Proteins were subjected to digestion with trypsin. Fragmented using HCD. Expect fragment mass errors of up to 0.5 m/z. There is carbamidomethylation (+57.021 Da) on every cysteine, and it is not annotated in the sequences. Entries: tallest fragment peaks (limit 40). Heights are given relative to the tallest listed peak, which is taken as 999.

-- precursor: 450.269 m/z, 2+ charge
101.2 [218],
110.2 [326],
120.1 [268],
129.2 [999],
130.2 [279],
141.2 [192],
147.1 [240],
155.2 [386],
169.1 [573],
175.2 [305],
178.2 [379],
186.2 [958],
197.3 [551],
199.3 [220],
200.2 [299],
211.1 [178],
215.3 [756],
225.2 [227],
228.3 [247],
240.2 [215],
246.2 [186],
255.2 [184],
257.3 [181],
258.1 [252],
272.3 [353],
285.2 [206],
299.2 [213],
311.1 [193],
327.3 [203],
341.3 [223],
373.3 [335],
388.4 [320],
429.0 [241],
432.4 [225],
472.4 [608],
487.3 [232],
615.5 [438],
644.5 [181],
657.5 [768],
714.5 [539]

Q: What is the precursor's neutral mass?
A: Mass (neutral) 898.523 Da, computed as (m/z − 1.00728) × 2.

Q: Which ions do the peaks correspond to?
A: y1-H2O at 129.2, y1 at 147.1, b2-NH3 at 169.1, b2 at 186.2, a3 or y2-H2O at 257.3, b3 at 285.2, y3 at 388.4, y5 at 615.5, y6 at 714.5

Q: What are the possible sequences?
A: {"GQVNLLQK": "highly likely"}

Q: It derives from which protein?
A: Nuclease SbcCD subunit C (sbcC, Q9RT44), residues 490 to 497.